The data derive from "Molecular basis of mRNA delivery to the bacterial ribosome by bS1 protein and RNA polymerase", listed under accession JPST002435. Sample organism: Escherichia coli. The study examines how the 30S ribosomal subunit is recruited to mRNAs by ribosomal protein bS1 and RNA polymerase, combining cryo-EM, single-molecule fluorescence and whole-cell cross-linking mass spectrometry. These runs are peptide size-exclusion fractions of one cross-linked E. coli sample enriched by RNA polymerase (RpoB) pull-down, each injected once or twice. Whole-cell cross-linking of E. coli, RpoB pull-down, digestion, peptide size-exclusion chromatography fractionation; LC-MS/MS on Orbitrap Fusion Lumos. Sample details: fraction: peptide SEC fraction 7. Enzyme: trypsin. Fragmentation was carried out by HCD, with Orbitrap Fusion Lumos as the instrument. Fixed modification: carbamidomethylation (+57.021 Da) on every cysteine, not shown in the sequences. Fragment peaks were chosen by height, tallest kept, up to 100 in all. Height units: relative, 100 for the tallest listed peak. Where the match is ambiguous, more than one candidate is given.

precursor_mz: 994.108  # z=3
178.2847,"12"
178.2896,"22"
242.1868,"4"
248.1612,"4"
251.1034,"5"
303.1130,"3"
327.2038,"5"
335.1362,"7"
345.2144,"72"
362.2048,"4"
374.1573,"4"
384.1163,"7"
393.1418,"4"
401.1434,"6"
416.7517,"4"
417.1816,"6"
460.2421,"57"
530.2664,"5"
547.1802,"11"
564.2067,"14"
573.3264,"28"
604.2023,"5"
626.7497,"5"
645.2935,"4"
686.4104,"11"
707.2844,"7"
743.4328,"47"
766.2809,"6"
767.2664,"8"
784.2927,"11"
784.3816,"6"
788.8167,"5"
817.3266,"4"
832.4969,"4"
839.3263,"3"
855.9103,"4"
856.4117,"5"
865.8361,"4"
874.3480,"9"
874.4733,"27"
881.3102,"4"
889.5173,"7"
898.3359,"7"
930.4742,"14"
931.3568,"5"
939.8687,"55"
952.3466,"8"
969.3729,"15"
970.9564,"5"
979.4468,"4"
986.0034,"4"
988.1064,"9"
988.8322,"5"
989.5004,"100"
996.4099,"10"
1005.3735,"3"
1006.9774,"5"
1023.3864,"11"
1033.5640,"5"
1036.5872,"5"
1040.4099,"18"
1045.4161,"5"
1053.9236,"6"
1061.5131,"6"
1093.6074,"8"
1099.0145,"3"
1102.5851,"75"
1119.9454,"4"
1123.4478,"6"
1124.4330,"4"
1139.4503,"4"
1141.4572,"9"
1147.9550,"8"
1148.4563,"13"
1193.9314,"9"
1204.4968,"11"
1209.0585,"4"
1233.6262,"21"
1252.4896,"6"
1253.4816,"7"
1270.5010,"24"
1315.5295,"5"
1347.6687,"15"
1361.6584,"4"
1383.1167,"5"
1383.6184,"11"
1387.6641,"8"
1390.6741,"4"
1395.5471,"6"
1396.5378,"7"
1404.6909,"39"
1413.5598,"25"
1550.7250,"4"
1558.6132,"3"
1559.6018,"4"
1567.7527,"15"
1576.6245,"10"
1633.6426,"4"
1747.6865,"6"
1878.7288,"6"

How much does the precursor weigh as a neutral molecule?
Using (m/z − 1.00728) × 3, the mass is 2979.302 Da.

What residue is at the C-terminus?
K = lysine.

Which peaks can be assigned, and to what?
mz,ion
248.1612,y(2)
303.1130,int. GNM
327.2038,y(3)-H2O
335.1362,int. GNY
345.2144,y(3)
374.1573,int. TEE[+14.0157]
384.1163,b(5)-NH3
401.1434,b(5)
417.1816,int. IDMG
460.2421,y(4)
547.1802,b(6)-NH3
564.2067,b(6)
573.3264,y(5)
604.2023,b(7)-NH3
686.4104,y(6)
743.4328,y(7)
766.2809,b(8)-H2O
767.2664,b(8)-NH3
784.2927,b(8)
784.3816,y(14)++
855.9103,y(15)++
856.4117,y(15)++ isotope
874.4733,y(8)
881.3102,b(9)-NH3
898.3359,b(9)
952.3466,b(10)-NH3
969.3729,b(10)
970.9564,y(17)++
988.1064,parent-H2O+++
989.5004,y(9)
1023.3864,b(11)-NH3
1040.4099,b(11)
1099.0145,y(20)++
1102.5851,y(10)
1123.4478,b(12)-H2O
1124.4330,b(12)-NH3
1141.4572,b(12)
1209.0585,y(22)++
1233.6262,y(11)
1252.4896,b(13)-H2O
1253.4816,b(13)-NH3
1270.5010,b(13)
1347.6687,y(12)
1387.6641,y(13)-NH3
1395.5471,b(14)-H2O
1396.5378,b(14)-NH3
1404.6909,y(13)
1413.5598,b(14)
1550.7250,y(14)-NH3
1558.6132,b(15)-H2O
1559.6018,b(15)-NH3
1567.7527,y(14)
1576.6245,b(15)
1633.6426,b(16)
1747.6865,b(17)
1878.7288,b(18)

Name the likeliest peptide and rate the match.
GGDGNYGYNAATEE[+14.0157]YGNMIDMGILDPTK (prob. 90%)

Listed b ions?
b5, b6, b8, b9, b10, b11, b12, b13, b14, b15, b16, b17 and b18.

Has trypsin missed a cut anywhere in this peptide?
Zero.

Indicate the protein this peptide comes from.
Chaperonin GroEL (groEL, P0A6F7), residues 471 to 498.